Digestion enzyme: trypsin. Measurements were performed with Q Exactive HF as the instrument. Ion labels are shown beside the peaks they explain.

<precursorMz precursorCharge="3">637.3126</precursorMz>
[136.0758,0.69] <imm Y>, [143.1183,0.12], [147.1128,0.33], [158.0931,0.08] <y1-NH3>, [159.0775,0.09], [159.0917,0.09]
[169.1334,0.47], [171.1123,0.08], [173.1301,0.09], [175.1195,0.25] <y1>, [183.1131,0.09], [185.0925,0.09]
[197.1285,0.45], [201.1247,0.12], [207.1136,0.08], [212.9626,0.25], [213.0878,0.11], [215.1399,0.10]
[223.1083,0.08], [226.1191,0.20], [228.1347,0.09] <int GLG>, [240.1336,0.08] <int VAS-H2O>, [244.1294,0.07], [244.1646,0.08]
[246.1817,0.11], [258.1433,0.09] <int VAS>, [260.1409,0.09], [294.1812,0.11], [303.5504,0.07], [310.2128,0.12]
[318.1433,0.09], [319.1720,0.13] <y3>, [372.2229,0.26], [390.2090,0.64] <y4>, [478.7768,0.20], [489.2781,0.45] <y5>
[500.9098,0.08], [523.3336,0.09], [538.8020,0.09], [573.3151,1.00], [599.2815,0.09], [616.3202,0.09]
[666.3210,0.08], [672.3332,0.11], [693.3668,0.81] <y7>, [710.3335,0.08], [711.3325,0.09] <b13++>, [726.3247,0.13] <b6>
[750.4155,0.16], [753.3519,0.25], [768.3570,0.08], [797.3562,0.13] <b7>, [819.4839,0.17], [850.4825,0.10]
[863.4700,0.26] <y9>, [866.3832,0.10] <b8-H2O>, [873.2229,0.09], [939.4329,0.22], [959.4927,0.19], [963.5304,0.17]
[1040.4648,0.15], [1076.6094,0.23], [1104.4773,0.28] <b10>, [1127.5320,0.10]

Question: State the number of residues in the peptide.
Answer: The peptide has 18 residues.

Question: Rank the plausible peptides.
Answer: MVEHTQASYGLGFVASGR, 99%